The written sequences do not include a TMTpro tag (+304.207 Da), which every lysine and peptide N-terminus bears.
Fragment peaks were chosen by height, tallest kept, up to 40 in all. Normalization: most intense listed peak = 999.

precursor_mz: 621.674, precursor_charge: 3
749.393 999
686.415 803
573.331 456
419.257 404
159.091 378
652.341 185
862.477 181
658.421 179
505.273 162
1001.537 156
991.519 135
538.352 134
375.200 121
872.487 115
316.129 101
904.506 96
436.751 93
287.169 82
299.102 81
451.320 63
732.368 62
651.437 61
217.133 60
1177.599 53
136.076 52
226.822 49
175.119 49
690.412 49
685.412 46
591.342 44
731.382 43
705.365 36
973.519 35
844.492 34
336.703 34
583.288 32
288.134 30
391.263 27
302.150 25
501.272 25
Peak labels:
Imm-W 159.091
y1 175.119
internal WE-CO 288.134
internal PFG 302.150
internal WE 316.129
y7^2 375.200
a1 391.263
b1 419.257
y5 505.273
b3 573.331
internal PGLWE 583.288
y6 652.341
a4 658.421
b4 686.415
y7-H2O 731.382
y7-NH3 732.368
y7 749.393
y8 862.477
b5 872.487
y9 991.519
b6 1001.537
y10 1177.599
Interpretation: NPGLWELPFGTTAR (very strong)
PTMs: only the fixed ones
Theoretical neutral mass: 1862.0011 Da
Matched intensity: 81%
Bonds covered: 9 of 13
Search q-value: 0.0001
Observed mass: 1862.000 Da
Residues whose order the peaks leave open: P2-G3, G10-A13

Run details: Proteolysis: trypsin. Measured on Orbitrap Fusion Lumos.